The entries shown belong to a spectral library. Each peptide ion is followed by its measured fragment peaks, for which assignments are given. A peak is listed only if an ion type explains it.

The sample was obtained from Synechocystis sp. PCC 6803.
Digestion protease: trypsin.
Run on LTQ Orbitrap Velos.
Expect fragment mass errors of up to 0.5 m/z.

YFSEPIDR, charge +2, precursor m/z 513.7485
283.4 354 a2+
500.3 236 y4+
501.3 77 y4+ isotope
504.6 758 parent-H2O++
527.2 43 b4+
629.4 66 y5+
630.5 18 y5+ isotope
698.4 45 y6-H2O+
716.4 999 y6+
717.4 270 y6+ isotope
863.4 25 y7+
Certainty: 99%